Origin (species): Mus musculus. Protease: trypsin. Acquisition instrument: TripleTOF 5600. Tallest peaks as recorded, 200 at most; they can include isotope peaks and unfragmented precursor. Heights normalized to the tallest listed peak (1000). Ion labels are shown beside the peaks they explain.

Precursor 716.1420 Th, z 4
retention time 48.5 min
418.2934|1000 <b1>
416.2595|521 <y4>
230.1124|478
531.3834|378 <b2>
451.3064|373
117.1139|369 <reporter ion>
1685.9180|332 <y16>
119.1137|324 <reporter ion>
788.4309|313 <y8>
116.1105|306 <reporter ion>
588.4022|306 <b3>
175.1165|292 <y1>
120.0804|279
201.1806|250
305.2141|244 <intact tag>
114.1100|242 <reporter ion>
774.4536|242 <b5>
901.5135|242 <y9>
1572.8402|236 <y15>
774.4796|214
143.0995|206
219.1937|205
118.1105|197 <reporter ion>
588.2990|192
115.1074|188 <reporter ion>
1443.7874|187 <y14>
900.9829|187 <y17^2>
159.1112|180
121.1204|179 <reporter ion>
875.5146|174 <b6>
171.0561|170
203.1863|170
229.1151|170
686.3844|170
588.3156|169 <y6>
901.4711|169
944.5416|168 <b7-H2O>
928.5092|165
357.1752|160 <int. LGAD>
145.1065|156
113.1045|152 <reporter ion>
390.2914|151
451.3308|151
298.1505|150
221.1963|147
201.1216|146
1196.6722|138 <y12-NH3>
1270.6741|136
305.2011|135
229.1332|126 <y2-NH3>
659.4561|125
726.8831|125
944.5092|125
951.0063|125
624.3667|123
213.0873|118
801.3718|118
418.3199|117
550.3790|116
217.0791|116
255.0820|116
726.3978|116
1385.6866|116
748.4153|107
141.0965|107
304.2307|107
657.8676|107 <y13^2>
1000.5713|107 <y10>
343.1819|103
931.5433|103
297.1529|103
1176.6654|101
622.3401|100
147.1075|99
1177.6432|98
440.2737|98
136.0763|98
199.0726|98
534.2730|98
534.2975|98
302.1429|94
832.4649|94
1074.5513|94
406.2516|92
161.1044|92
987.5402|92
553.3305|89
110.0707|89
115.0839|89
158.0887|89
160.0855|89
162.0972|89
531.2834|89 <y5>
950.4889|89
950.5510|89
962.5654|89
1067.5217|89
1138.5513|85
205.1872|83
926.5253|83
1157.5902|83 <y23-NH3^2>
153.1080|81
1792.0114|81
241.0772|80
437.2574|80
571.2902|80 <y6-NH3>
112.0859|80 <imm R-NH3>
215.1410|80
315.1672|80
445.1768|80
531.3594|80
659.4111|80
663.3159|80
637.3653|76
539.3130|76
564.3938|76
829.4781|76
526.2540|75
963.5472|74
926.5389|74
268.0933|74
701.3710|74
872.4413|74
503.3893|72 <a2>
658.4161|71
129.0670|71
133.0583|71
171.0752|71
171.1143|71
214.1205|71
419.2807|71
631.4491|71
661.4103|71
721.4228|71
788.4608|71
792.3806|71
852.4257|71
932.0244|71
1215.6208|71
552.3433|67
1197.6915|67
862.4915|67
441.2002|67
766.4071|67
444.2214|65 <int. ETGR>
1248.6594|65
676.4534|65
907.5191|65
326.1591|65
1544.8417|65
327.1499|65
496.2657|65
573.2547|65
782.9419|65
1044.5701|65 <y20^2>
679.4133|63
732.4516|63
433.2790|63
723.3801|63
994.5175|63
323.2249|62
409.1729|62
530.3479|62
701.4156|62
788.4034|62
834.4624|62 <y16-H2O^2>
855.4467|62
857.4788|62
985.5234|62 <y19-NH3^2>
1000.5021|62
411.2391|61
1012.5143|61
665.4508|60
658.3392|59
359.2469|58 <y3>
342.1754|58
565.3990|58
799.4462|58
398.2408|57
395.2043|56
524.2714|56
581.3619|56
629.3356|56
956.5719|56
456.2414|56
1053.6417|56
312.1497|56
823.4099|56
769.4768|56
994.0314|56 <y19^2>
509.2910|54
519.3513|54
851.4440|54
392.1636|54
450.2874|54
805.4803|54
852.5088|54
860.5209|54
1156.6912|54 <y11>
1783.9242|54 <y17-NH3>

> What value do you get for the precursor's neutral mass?
Taking the proton mass 1.00728 off the m/z and then multiplying by 4 gives 2860.539 Da.

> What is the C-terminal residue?
That is arginine (R).

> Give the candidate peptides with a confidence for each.
[iTRAQ8plex]-ILGADTSVDLEETGRVLSIGDGIAR
Est. probability: 99%

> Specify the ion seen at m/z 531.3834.
The peak at m/z 531.3834 is assigned to b2, which represents the first 2 residues (IL), charge 1+.

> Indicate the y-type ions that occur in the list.
y1, y3, y4, y5, y6, y8, y9, y10, y11, y13, y14, y15, y16, y17, y19 and y20.

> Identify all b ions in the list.
b1, b2, b3, b5 and b6.

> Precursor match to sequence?
That is an error of -2.1 ppm, since the calculated m/z is 716.1435.